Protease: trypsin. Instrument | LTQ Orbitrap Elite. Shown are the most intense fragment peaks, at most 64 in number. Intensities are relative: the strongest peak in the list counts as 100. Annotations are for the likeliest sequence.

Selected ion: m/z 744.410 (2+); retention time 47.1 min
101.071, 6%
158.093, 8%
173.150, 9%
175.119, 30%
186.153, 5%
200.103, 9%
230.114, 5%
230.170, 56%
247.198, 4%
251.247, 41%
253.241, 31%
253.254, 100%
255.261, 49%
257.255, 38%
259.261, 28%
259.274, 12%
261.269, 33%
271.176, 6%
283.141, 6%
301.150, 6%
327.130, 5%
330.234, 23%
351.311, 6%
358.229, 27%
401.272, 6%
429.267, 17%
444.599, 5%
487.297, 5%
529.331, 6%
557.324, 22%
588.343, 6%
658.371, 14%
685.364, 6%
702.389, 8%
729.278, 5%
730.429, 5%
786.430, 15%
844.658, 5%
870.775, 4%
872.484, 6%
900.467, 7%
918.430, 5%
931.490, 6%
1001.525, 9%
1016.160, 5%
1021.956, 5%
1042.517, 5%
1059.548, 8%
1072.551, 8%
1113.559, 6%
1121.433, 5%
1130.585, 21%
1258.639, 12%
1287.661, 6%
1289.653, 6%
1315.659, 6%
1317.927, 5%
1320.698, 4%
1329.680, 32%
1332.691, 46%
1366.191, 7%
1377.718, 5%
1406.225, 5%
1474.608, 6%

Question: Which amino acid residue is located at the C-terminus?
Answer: R, arginine.

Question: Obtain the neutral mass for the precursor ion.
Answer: 1486.805 Da, found by subtracting 1.00728 from the m/z and multiplying the difference by 2.

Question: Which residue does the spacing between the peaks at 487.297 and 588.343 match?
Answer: The observed gap, 101.046, agrees with the residue mass of threonine (T), 101.048.

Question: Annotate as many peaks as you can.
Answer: 175.12 = y1; 487.30 = y4; 588.34 = y5; 702.39 = y6; 931.49 = y8; 1059.55 = y9; 1130.59 = y10; 358.23 = b1; 429.27 = b2; 557.32 = b3; 658.37 = b4; 786.43 = b5; 900.47 = b6; 1001.53 = b7; 1072.55 = b8; 158.09 = y1-NH3; 271.18 = y2-NH3; 685.36 = y6-NH3; 1042.52 = y9-NH3; 1113.56 = y10-NH3; 330.23 = a1; 401.27 = a2; 529.33 = a3; 872.48 = a6; 283.14 = internal AQT-H2O; 301.15 = internal AQT; 101.07 = immonium Q; 230.17 = intact tag

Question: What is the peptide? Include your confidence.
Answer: [TMT6plex]-QAQTQNTAQLR (99%)